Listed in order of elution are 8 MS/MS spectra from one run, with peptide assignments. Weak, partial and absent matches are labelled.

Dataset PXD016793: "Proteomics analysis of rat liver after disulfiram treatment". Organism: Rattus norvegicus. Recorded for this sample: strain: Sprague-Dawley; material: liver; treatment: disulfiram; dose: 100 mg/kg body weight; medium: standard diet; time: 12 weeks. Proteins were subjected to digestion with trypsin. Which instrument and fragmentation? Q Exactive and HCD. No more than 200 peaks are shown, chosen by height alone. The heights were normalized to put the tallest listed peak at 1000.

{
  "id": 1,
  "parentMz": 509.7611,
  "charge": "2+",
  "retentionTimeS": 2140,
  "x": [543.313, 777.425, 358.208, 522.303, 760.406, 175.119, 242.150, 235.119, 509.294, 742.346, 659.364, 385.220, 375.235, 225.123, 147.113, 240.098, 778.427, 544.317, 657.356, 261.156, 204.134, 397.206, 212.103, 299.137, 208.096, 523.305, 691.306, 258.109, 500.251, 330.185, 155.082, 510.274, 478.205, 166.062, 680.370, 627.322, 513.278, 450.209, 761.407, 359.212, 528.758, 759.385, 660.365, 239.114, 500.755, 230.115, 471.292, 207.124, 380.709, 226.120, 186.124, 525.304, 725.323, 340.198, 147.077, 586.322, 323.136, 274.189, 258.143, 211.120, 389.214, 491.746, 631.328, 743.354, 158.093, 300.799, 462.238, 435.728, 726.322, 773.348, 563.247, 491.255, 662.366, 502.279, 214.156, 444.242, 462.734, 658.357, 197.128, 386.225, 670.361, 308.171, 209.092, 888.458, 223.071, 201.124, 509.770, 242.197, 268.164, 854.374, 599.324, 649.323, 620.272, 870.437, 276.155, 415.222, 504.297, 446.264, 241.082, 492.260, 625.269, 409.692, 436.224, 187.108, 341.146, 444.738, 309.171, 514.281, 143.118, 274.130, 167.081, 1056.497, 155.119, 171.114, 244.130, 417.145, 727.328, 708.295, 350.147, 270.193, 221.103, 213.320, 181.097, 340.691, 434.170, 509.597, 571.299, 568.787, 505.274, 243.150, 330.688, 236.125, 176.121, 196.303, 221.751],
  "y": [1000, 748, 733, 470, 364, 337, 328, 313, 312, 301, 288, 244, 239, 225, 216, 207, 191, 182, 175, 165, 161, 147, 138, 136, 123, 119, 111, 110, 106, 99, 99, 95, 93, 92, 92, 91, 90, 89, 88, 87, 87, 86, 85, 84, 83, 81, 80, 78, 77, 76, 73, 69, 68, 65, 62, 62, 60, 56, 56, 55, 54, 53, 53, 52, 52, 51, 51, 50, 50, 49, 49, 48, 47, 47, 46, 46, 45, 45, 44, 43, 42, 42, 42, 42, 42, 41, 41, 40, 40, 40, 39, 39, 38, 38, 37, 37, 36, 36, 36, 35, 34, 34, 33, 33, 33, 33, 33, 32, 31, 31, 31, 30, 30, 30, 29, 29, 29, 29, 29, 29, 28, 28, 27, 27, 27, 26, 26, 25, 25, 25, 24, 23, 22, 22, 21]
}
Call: EQTHFTVR as its M+1 isotope
Posterior probability: 0.99
Other contenders: nothing close
Calculated monoisotopic mass: 1016.5039 Da | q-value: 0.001 | Protein's organism: Rattus norvegicus | Stretches of unproven order: none
Peak assignments: y1-NH3 = 158.09; y1 = 175.12; y1 isotope = 176.12; a2 = 230.12; b2-H2O = 240.10; b2-NH3 = 241.08; b2 = 258.11; y2 = 274.19; y5++ = 330.19; y5++ isotope = 330.69; b3-H2O = 341.15; y3-NH3 = 358.21; y3-NH3 isotope = 359.21; y3 = 375.24; y6++ = 380.71; y7-H2O++ = 435.73; y7++ = 444.74; b4-H2O = 478.21; precursor-H2O++ = 500.25; precursor-H2O++ isotope = 500.76; y4-H2O = 504.30; y4-NH3 = 505.27; y4 = 522.30; y4 isotope = 523.31; b5-H2O = 625.27; y5 = 659.36; y5 isotope = 660.37; y6 = 760.41; y6 isotope = 761.41; y7 = 888.46

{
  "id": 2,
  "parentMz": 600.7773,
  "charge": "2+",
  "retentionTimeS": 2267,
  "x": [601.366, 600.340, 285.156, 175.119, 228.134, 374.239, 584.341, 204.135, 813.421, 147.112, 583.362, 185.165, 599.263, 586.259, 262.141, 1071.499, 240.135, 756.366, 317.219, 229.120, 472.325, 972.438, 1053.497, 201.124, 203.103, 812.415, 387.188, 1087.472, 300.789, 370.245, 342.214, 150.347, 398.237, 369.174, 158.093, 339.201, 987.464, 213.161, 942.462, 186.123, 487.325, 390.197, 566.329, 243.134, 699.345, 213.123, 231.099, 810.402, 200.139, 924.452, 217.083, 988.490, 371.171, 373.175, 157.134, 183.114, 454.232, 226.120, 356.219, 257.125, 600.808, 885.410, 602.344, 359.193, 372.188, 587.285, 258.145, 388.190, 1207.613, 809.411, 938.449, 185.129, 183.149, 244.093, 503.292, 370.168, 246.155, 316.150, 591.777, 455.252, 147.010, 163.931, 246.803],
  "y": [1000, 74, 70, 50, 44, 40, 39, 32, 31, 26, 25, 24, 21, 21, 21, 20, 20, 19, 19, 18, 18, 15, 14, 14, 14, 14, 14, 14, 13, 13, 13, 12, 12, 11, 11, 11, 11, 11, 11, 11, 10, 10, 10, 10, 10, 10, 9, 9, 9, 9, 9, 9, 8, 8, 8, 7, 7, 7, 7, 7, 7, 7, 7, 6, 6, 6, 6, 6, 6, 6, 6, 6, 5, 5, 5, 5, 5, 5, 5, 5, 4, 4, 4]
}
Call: IDSEGISQNHT
Posterior probability: 0.90
Other contenders: nothing close
Calculated monoisotopic mass: 1199.5418 Da | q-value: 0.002 | Protein's organism: Rattus norvegicus | Stretches of unproven order: S7-Q8, H10-T11
Peak assignments: a2 = 201.12; b2 = 229.12; y2 = 257.13; b3 = 316.15; y7-NH3++ = 370.17; y3 = 371.17; y5 = 586.26; precursor-H2O++ = 591.78; y6 = 699.35; y7 = 756.37; y8 = 885.41; y9 = 972.44; y10 = 1087.47

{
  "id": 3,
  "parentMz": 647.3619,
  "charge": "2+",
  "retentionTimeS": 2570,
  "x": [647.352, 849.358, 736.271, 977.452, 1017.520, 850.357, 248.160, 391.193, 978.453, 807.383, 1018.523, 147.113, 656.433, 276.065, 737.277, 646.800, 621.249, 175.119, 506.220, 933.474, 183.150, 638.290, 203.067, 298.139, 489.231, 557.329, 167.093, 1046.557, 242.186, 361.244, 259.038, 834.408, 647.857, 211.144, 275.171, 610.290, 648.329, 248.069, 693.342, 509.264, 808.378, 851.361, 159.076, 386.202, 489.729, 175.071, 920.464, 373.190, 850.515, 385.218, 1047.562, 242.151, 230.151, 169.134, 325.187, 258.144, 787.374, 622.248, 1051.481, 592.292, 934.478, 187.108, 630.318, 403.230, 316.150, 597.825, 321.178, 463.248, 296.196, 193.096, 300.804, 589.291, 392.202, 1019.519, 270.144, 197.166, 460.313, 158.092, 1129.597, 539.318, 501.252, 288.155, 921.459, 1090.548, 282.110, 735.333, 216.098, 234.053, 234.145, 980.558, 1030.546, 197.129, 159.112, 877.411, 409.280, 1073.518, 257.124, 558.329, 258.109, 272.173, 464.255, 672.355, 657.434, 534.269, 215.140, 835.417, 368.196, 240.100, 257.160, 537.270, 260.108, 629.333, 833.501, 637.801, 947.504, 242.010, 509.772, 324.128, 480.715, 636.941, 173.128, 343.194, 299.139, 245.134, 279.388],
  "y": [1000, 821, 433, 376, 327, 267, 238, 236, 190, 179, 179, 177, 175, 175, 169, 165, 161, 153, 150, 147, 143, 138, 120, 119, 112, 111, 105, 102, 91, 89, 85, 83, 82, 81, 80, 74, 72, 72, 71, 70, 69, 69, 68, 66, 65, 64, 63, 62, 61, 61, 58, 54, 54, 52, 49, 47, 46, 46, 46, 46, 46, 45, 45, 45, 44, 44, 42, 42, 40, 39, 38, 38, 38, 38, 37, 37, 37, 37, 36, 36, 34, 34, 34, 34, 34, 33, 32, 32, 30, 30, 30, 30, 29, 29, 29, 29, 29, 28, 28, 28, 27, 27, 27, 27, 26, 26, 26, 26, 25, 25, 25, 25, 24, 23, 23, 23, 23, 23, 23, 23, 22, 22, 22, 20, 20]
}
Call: VSQEH(cam)PVVLTK
Posterior probability: 0.75
Other contenders: nothing close
Peak assignments: y1 = 147.11; a2 = 159.11; b2 = 187.11; y2-H2O = 230.15; y2 = 248.16; int. PVV = 296.20; b3-NH3 = 298.14; y3 = 361.24; int. PVVL = 409.28; y4 = 460.31; y10++ = 597.83; a5 = 610.29; b5 = 638.29; y6 = 656.43; y6 isotope = 657.43; b6 = 735.33; b7 = 834.41; b7 isotope = 835.42; y7 = 850.52; b8 = 933.47; b8 isotope = 934.48; b9 = 1046.56; b9 isotope = 1047.56; b10-H2O = 1129.60

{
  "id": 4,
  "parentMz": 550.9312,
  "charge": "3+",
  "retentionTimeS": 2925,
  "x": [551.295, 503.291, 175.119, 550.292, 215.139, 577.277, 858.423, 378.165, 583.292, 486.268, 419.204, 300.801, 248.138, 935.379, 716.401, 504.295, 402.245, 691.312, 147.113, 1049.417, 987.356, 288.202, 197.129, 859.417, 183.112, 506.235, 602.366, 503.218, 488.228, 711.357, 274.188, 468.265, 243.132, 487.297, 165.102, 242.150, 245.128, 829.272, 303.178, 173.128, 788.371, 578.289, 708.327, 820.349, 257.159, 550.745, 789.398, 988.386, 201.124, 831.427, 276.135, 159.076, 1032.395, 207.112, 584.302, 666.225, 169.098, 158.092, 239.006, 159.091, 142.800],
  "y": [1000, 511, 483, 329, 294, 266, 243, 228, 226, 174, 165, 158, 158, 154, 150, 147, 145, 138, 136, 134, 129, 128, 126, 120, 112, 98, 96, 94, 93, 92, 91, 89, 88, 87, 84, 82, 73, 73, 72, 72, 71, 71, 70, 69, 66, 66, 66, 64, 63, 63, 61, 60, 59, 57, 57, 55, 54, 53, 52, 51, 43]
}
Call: RFN(deam)SANEDNVTQVR
Posterior probability: 0.90
Other contenders: nothing close
Calculated monoisotopic mass: 1649.7758 Da | Protein's organism: Rattus norvegicus | Stretches of unproven order: R1-N3
Peak assignments: y1-NH3 = 158.09; int. SA = 159.08; int. VT-CO = 173.13; y1 = 175.12; int. VT-H2O = 183.11; int. VT = 201.12; y2-NH3 = 257.16; y2 = 274.19; y3 = 402.25; b3 = 419.20; y4-NH3 = 486.27; b4-H2O = 488.23; y4 = 503.29; y4 isotope = 504.30; b4 = 506.24; b5 = 577.28; y5 = 602.37; b6 = 691.31; y6 = 716.40; b7 = 820.35; y7 = 831.43; b8 = 935.38; b9-NH3 = 1032.40; b9 = 1049.42

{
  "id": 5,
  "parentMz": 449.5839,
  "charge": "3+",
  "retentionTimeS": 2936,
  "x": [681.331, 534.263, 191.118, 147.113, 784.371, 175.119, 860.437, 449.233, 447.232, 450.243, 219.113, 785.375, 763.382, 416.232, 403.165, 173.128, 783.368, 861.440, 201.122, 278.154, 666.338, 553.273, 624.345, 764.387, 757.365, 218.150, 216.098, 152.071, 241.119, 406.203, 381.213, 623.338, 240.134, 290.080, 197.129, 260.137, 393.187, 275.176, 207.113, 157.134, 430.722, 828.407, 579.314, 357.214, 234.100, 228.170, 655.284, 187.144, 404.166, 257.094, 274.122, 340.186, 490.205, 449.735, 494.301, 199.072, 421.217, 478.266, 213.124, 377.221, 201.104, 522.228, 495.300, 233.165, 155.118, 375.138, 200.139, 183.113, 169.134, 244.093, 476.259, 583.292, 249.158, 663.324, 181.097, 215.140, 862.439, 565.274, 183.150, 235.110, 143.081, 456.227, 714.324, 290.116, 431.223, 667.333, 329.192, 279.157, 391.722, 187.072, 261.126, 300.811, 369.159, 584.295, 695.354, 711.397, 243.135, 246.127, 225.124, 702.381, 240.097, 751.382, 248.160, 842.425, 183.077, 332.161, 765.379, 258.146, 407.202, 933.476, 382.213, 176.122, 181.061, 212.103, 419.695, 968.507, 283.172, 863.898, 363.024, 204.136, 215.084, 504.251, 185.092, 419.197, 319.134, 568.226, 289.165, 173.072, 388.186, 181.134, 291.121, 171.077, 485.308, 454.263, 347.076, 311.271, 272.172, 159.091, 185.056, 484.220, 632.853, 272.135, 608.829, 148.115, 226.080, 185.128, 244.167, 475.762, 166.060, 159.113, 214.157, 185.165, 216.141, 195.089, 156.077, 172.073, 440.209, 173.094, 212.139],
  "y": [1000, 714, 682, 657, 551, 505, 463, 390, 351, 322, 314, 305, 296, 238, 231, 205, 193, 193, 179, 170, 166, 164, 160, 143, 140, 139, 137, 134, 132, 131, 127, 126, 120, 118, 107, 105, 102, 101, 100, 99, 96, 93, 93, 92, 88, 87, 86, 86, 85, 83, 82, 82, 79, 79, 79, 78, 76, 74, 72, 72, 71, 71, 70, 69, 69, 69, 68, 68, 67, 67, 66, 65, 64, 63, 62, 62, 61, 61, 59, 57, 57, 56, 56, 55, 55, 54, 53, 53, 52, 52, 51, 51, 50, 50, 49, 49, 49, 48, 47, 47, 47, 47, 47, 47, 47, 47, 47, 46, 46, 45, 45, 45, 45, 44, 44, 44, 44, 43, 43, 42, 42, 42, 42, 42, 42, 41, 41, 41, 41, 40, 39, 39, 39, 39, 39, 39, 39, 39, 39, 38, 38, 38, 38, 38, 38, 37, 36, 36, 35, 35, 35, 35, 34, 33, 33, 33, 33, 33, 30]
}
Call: KEVKPPGMTVMK as its M+2 isotope
Posterior probability: 0.90
Other contenders: nothing close
Calculated monoisotopic mass: 1343.7305 Da | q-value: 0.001 | Protein's organism: Rattus norvegicus | Stretches of unproven order: G7-M8
Peak assignments: y1 = 147.11; y1 isotope = 148.12; b2-H2O = 240.13; b2-NH3 = 241.12; b2 = 258.15; y2-NH3 = 261.13; y2 = 278.15; y2 isotope = 279.16; b5-NH3++ = 283.17; b3-NH3 = 340.19; b3 = 357.21; y3 = 377.22; y8++ = 430.72; y8++ isotope = 431.22; b9-H2O++ = 475.76; b9-NH3++ = 476.26; y4 = 478.27; b4 = 485.31; y11++ = 608.83; y6 = 666.34; y7 = 763.38; y7 isotope = 764.39; y8-H2O = 842.43; y8 = 860.44; y8 isotope = 861.44; y8 2nd isotope = 862.44; b9 = 968.51

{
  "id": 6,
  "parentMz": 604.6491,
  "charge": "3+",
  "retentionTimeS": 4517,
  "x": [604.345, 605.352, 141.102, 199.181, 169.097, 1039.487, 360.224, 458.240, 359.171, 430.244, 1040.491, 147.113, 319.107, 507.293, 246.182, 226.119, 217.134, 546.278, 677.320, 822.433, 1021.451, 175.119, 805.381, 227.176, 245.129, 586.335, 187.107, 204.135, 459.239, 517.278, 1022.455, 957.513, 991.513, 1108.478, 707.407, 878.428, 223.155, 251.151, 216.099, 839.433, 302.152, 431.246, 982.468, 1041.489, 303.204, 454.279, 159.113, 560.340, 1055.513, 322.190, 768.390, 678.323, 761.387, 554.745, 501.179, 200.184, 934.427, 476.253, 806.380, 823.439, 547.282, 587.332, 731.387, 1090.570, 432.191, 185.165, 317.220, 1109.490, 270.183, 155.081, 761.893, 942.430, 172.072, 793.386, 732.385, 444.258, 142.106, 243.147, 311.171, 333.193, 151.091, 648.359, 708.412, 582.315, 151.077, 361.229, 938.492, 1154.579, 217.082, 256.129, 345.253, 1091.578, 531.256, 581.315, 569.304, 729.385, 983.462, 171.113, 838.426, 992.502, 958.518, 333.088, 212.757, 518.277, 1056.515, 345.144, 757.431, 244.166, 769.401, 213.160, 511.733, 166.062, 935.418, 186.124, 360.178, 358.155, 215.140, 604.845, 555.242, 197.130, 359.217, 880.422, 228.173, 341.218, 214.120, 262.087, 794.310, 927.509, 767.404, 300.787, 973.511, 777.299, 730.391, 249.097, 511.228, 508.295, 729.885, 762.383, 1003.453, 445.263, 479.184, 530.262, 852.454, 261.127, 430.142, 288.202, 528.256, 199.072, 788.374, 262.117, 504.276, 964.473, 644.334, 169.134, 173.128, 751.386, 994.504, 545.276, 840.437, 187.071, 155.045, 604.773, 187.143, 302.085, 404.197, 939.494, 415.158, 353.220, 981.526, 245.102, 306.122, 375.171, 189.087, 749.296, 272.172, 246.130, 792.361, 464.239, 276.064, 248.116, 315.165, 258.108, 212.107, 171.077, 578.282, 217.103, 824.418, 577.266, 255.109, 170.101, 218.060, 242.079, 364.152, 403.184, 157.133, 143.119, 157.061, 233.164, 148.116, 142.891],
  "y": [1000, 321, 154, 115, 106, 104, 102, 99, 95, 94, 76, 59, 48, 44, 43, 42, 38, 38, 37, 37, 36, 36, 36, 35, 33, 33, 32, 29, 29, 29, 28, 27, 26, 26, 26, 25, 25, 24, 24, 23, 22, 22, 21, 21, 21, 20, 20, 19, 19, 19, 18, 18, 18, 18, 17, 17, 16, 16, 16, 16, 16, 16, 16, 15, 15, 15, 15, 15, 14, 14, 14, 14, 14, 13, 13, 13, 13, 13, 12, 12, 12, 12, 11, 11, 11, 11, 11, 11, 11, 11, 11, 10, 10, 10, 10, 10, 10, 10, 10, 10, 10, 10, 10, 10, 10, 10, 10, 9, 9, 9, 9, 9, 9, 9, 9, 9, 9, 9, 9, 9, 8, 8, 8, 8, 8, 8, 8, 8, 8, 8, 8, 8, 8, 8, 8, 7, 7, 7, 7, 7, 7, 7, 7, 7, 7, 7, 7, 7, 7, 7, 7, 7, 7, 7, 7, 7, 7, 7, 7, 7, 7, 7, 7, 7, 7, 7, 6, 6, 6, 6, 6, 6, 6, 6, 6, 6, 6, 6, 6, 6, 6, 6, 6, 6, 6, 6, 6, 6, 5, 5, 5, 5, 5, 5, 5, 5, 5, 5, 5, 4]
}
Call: LLGNM(ox)IVIM(diox)MGHHLGK
Posterior probability: 0.65
Other contenders: LLGNM(ox)IVIMM(diox)GHHLGK - 0.05
Peak assignments (top candidate): y1 = 147.11; y1 isotope = 148.12; y3++ = 159.11; y2-H2O = 186.12; y2-NH3 = 187.11; a2 = 199.18; a2 isotope = 200.18; y2 = 204.14; b2 = 227.18; y3 = 317.22; y4 = 454.28; a5 = 517.28; a5 isotope = 518.28; y9++ = 528.26; b5 = 545.28; y6 = 648.36; b7 = 757.43; y14-CH4SO++ = 761.39; y14-CH4SO++ isotope = 761.89; y14++ = 793.39; b15-H2O++ = 824.42; y8 = 942.43; y9 = 1055.51; y9 isotope = 1056.52; y10 = 1154.58

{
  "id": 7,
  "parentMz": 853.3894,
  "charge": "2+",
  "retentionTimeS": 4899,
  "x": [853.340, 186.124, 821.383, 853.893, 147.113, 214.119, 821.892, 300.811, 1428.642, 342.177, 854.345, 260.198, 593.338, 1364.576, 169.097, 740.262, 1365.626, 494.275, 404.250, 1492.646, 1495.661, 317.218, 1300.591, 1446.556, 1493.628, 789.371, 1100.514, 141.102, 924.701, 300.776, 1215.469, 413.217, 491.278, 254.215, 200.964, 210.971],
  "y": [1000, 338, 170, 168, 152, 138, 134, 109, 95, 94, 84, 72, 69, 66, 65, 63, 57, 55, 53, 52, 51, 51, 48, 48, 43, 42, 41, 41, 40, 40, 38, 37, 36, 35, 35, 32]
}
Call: NVQAEEM(ox)VEFSSGLK plus a sodium ion in place of a proton (+21.982 Da), site not determined
Posterior probability: 0.90
Other contenders: nothing close
Peak assignments: y1 = 147.11; a2 = 186.12; b2 = 214.12; y2 = 260.20; y3 = 317.22; b3 = 342.18; y4 = 404.25; b4 = 413.22; y5 = 491.28; y7 = 789.37; y12 = 1364.58; b13 = 1446.56; y13 = 1492.65; b14-CH4SO = 1495.66

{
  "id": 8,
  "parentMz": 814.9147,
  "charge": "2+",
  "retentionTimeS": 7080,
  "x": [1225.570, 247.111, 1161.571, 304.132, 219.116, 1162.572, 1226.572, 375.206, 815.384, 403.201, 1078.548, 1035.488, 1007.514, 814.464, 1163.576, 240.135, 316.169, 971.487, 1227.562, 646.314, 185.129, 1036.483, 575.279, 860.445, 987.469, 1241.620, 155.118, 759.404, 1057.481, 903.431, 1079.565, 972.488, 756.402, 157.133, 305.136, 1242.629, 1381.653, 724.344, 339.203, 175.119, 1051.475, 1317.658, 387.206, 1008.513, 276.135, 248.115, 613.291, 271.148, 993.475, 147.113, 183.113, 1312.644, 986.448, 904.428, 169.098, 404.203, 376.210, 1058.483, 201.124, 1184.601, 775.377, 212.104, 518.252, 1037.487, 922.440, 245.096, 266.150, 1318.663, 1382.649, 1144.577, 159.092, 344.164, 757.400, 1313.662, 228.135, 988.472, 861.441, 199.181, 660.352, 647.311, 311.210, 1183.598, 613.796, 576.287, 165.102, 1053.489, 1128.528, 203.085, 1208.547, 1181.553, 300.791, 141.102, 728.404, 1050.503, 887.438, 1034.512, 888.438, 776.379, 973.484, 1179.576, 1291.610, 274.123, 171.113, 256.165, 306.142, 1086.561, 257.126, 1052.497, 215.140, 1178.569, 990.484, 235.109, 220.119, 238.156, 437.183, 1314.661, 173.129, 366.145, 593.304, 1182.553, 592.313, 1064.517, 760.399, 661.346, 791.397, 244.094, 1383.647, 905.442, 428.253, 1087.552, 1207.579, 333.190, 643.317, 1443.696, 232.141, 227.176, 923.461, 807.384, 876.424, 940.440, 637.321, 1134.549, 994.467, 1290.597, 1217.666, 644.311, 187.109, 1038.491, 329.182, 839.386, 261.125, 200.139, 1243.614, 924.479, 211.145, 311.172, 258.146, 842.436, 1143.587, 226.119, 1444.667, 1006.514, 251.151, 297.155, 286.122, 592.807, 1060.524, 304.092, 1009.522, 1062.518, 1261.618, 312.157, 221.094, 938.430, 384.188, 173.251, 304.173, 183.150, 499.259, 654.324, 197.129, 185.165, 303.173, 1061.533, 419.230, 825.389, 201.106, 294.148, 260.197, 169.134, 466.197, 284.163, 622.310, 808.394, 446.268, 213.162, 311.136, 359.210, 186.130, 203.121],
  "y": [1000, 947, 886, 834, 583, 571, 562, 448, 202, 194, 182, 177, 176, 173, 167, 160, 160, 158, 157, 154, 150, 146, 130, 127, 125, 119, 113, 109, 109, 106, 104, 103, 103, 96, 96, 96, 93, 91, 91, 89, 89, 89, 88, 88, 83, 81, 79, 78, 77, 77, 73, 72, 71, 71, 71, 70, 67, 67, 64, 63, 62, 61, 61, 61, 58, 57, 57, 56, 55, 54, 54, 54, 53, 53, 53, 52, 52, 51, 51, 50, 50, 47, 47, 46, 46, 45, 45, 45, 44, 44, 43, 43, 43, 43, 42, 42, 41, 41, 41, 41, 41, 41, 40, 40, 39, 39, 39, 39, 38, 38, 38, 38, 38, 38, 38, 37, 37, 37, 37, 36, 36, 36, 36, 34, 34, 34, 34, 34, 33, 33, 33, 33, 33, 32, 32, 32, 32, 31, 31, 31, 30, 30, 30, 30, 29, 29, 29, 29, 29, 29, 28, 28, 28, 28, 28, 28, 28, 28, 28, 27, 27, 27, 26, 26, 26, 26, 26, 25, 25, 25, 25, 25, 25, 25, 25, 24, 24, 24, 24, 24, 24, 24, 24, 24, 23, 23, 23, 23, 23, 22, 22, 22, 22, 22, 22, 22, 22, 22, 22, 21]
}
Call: ALMAYAFTLAGNQEK as its M+1 isotope
Posterior probability: 0.99
Other contenders: nothing close
Calculated monoisotopic mass: 1626.8076 Da | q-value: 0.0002 | Stretches of unproven order: A1-L2, N12-E14
Peak assignments: y1 = 147.11; a2 = 157.13; b2 = 185.13; b2 isotope = 186.13; y2-H2O = 258.15; b3 = 316.17; a4 = 359.21; b4 = 387.21; y4 = 518.25; y5 = 575.28; y5 isotope = 576.29; y6 = 646.31; y7 = 759.40; y8-H2O = 842.44; y8 = 860.45; y8 isotope = 861.44; y9-NH3 = 990.48; y9 = 1007.51; y9 isotope = 1008.51; y9 2nd isotope = 1009.52; y10-H2O = 1060.52; y10-H2O isotope = 1061.53; y10 = 1078.55; b12-NH3 = 1207.58; y11 = 1241.62; y11 isotope = 1242.63; y12 = 1312.64; y13 = 1443.70